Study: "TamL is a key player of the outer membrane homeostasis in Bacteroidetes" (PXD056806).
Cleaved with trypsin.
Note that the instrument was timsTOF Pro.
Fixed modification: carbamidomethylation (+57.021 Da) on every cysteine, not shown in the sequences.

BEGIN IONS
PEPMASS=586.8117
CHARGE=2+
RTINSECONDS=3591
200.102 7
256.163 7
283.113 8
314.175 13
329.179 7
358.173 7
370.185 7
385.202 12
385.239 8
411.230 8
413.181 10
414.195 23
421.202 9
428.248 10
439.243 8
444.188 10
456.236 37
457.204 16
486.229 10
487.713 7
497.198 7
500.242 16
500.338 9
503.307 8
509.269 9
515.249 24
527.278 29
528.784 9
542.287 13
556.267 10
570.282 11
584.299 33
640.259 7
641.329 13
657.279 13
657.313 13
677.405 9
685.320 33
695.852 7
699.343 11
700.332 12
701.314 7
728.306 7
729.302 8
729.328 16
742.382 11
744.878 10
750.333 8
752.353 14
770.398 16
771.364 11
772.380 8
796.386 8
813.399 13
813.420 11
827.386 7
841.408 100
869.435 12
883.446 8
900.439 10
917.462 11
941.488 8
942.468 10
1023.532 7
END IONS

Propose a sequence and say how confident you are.
AAIEAAGGEAVTI
Conf.: 99%

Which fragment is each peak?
{"y10": 917.46, "b3": 256.16, "b4": 385.20, "b5": 456.24, "b6": 527.28, "b7": 584.30, "b8": 641.33, "b10": 841.41, "y4-H2O": 385.24, "y9-H2O": 770.40, "b6-H2O": 509.27, "b9-H2O": 752.35, "a5": 428.25, "a10": 813.40, "internal-AAG": 200.10}

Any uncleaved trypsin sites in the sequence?
No.